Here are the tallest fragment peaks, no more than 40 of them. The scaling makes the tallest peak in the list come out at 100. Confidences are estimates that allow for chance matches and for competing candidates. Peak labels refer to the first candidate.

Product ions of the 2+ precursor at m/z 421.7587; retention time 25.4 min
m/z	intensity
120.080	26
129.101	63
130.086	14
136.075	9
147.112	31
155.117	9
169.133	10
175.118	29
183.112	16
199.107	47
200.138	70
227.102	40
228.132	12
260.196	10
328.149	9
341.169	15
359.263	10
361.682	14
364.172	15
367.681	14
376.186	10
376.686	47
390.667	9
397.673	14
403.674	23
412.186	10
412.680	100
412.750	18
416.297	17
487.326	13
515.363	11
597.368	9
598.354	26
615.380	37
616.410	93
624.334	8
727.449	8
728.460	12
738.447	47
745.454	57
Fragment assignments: {"147.112": "y1", "260.196": "y2", "359.263": "y3", "487.326": "y4", "615.380": "y5", "728.460": "y6", "228.132": "b2", "129.101": "y1-H2O", "130.086": "y1-NH3", "598.354": "y5-NH3", "200.138": "a2", "412.750": "prec-H2O++"}
ID: NLQQVLK (prob. 99%)
Formula: C37H67N11O11 | Precursor error: +0.8 ppm | Intensity explained: 31% | Backbone bonds with an ion: 6 of 6 | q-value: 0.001 | Protein match: Transcription initiation factor TFIID subunit 4 (taf-4, O61707) | Protein positions: 152-158 | Organism: Caenorhabditis elegans

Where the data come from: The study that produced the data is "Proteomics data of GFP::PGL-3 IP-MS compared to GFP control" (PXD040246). The sample analysed here came from Caenorhabditis elegans. Recorded for this sample: material: embryos; treatment: heat stress (26 °C); extract: GFP-Trap immunoprecipitation. Proteins were digested with trypsin. Fragmentation by HCD; spectra measured on Orbitrap Exploris 480.